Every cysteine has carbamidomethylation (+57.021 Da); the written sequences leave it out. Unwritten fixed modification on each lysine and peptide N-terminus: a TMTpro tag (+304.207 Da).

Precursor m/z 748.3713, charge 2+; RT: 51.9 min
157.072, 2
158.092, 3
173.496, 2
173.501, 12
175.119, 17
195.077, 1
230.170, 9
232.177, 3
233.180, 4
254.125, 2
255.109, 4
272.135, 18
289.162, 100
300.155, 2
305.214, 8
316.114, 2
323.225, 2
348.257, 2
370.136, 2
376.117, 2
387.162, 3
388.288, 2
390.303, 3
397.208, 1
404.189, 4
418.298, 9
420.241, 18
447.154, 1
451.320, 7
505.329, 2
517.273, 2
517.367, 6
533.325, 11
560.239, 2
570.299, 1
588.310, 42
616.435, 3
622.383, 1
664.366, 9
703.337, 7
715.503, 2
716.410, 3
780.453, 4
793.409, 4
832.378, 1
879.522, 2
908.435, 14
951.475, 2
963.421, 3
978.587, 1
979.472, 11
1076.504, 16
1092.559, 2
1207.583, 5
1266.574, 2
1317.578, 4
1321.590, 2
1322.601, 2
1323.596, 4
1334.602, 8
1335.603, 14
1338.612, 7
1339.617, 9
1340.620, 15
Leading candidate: DIMEDAIDNR
Confidence in the match: 99%
Lower-ranked matches: none
PTMs: only the fixed ones; Explained intensity: 66%; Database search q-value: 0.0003; Source protein: Syntaxin binding protein 3 (Stxbp3, Q99PV2); Position in protein: 480-489; Species: Rattus norvegicus; Neutral mass: 1494.728 Da
Peak identities:
| m/z | ion |
|---|---|
| 158.092 | y1-NH3 |
| 175.119 | y1 |
| 272.135 | y2-NH3 |
| 289.162 | y2 |
| 300.155 | int DAI |
| 305.214 | whole tag |
| 316.114 | int EDA |
| 376.117 | int MED |
| 387.162 | y3-NH3 |
| 404.189 | y3 |
| 420.241 | b1 |
| 447.154 | int MEDA |
| 505.329 | a2 |
| 517.273 | y4 |
| 533.325 | b2 |
| 570.299 | y5-H2O |
| 588.310 | y5 |
| 664.366 | b3 |
| 703.337 | y6 |
| 793.409 | b4 |
| 832.378 | y7 |
| 908.435 | b5 |
| 951.475 | a6 |
| 963.421 | y8 |
| 979.472 | b6 |
| 1076.504 | y9 |
| 1092.559 | b7 |
| 1207.583 | b8 |

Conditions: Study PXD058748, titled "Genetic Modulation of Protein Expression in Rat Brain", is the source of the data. Sample species: Rattus norvegicus. Sample conditions: material: whole brain. The enzyme used for digestion was trypsin. Instrument: Orbitrap Fusion (fragmentation by HCD).